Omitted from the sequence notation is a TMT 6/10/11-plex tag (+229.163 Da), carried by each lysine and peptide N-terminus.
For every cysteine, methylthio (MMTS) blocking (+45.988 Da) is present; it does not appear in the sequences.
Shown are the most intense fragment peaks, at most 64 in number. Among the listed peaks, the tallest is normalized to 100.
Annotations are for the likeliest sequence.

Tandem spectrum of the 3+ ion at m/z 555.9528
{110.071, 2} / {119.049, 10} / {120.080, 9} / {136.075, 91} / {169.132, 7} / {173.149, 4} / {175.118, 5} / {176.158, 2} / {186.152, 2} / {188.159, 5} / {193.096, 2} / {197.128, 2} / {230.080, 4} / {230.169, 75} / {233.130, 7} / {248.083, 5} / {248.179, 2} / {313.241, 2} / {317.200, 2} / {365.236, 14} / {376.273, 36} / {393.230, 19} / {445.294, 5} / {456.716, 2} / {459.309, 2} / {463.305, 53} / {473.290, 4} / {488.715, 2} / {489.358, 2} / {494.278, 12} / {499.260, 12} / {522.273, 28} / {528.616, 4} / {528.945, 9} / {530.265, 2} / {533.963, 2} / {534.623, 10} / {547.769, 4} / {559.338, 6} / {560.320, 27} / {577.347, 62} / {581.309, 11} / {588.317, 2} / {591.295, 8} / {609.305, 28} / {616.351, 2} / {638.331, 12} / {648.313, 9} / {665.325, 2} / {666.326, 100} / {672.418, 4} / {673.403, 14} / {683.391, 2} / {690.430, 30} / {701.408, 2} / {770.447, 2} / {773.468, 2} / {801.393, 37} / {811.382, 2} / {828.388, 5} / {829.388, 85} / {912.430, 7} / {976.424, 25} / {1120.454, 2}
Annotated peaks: 376.273 y1 | 463.305 y2 | 577.347 y3 | 690.430 y4 | 393.230 b1 | 522.273 b2 | 609.305 b3 | 666.326 b4 | 829.388 b5 | 976.424 b6 | 445.294 y2-H2O | 559.338 y3-H2O | 560.320 y3-NH3 | 672.418 y4-H2O | 673.403 y4-NH3 | 773.468 y5-CH4SO | 591.295 b3-H2O | 648.313 b4-H2O | 811.382 b5-H2O | 912.430 b6-CH4SO | 365.236 a1 | 494.278 a2 | 581.309 a3 | 638.331 a4 | 801.393 a5 | 534.623 precursor-CH4SO(3+) | 136.075 immonium Y | 230.169 intact tag
Shortlist:
#1 YESGYM[+15.9949]LNSK: secure
Chemical formula: C68[13C]8H118N14[15N]2O23S
Calculated mass: 1664.8486 Da
Explained intensity: 86%
Backbone bonds with an ion: 9 of 9
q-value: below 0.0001
Protein: Caveolae-associated protein 2 (Cavin2, Q66H98)
Species: Rattus norvegicus
Observed mass: 1664.837 Da
Residues whose order the peaks leave open: none

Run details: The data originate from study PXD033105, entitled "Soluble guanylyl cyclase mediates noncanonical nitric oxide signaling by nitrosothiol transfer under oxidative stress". The study covers Mus musculus and Rattus norvegicus. Proteolysis: trypsin. What were the spectra measured on? Q Exactive HF.